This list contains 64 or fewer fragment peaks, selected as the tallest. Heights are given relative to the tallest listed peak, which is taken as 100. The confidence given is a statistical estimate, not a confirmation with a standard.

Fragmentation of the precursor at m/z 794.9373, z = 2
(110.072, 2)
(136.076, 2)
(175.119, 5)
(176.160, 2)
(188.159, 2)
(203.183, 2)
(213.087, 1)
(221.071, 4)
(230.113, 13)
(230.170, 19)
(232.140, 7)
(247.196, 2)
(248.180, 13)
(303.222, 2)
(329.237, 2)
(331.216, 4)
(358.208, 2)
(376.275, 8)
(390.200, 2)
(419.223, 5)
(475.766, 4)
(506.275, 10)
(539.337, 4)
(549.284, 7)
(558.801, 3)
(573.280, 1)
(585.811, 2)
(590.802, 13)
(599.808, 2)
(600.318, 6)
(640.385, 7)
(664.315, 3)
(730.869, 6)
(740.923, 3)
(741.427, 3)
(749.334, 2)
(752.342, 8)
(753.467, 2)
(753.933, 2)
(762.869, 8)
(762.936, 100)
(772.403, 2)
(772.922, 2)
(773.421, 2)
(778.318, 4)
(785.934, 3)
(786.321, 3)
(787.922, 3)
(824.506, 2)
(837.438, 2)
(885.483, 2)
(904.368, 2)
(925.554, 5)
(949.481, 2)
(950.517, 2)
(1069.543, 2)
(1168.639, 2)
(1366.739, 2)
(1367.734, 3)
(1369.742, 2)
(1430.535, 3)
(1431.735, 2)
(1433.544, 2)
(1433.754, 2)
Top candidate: (tmt)-TM(ox)ADTAITYK(tmt), probability 0.90
Mods: a TMT 6/10/11-plex tag on the N-terminus, oxidation on M2 and a TMT 6/10/11-plex tag on K10; Elemental formula: C64[13C]8H119N13[15N]2O22S; Precursor error: +1.0 ppm; Intensity explained: 52%; Bond coverage: 8 of 9; Protein match: Glutamine synthetase (DQK91_03950, A0A6P1ZJN8); Location: 207-216; Organism: Oceanidesulfovibrio marinus; Order taken from the database: M2-A3
Ions assigned: immonium Y at 136.076, whole tag at 230.170, a1 at 303.222, b1 at 331.216, y1 at 376.275, y2 at 539.337, b3 at 549.284, b4-64 at 600.318, y3 at 640.385, b4 at 664.315, y4 at 753.467, prec-64^2+ at 762.936, b6-64 at 772.403, prec-18^2+ at 785.934, y5 at 824.506, b7-64 at 885.483, y6 at 925.554, b7 at 949.481

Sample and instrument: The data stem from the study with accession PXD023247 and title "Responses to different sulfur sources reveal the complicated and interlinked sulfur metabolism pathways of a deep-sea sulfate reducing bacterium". The sample under study is from Oceanidesulfovibrio marinus. Experimental condition: run type: fraction series; strain: CS1; material: cells. Proteins were digested with trypsin. Recorded with HCD fragmentation (instrument: Q Exactive Plus).